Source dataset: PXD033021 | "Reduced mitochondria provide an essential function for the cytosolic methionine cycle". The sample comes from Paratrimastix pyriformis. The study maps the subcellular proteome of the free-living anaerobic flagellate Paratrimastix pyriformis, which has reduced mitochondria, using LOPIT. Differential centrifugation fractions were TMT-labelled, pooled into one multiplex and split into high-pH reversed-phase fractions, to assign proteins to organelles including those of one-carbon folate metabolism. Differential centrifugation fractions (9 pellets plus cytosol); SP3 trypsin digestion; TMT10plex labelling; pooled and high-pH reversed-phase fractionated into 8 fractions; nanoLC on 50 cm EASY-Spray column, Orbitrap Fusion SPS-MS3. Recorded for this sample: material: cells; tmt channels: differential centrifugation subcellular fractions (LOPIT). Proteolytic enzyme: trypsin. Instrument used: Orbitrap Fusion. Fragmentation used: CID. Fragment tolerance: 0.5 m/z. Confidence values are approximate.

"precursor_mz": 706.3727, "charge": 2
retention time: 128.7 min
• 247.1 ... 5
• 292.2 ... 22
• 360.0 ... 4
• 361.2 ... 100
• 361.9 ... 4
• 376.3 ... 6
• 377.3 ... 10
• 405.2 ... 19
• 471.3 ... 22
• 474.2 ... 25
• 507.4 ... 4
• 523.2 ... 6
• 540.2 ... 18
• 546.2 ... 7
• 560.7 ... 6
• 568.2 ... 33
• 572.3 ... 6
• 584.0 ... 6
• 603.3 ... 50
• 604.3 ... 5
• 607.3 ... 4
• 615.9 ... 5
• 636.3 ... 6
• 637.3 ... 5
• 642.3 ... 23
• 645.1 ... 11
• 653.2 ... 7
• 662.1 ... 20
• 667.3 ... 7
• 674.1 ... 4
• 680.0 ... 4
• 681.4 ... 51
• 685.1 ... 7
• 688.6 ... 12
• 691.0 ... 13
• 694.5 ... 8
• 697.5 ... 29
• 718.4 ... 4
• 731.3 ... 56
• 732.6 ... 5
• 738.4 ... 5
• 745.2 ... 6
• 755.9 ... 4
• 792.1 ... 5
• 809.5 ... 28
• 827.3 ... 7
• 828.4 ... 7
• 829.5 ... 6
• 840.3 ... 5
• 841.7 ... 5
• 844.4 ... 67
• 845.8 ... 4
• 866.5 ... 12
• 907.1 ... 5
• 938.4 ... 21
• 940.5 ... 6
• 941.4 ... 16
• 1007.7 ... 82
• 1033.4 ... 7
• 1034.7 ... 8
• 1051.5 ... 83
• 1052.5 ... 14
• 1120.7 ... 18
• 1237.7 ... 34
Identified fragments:
- 361.2: y2
- 474.2: y3
- 603.3: y4
- 731.3: y5
- 844.4: y6
- 1007.7: y7
- 1120.7: y8
- 642.3: y9^2+
- 292.2: b3
- 405.2: b4
- 568.2: b5
- 681.4: b6
- 809.5: b7
- 938.4: b8
- 1051.5: b9
- 1237.7: b10
- 1033.4: b9-H2O
- 377.3: a4
- 697.5: parent-H2O^2+
- 604.3: y4 isotope
- 1052.5: b9 isotope
Top hit: GAYLYLQELWR
Match probability: 0.99
Calculated mass: 1410.7296 Da
Precursor mass error: +0.9 ppm
Share of listed intensity explained: 71%
Precursor neutral mass: 1410.731 Da
Order not fixed by the main ion series: G1-A2